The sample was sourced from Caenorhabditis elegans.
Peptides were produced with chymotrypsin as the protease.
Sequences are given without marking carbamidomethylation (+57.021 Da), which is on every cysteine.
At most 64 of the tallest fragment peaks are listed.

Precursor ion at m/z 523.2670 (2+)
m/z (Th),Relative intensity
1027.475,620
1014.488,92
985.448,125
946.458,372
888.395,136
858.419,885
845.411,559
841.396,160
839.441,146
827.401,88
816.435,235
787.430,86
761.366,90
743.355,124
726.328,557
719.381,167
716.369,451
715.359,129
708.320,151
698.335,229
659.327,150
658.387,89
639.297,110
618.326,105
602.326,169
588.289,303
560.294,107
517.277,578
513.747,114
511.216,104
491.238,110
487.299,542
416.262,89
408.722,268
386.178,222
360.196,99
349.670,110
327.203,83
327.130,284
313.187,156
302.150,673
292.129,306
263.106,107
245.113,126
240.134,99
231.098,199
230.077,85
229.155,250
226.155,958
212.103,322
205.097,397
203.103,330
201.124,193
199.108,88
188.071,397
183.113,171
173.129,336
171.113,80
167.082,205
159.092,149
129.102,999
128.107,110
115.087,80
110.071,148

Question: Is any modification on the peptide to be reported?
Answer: No, there is none to report.

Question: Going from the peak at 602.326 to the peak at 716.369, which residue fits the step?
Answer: The gap amounts to 114.043; the matching residue is asparagine (N) at residue mass 114.043.

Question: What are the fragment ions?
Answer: 416.262 (y3 +RQL), 487.299 (y4 +A), 602.326 (y5 +D), 716.369 (y6 +N), 845.411 (y7 +E), 946.458 (y8 +T), 201.124 (b2 +VT), 827.401 (y7-H2O), 183.113 (b2-H2O), 173.129 (a2)

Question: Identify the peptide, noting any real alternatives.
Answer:
1. VTENDARQL | confident, 99%

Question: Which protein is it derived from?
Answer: Eukaryotic initiation factor 4A (inf-1, P27639), residues 372 to 380.

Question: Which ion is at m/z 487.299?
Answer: m/z 487.299 corresponds to y4, i.e. the last 4 residues (ARQL), charge 1+.

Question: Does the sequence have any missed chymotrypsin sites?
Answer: There are none.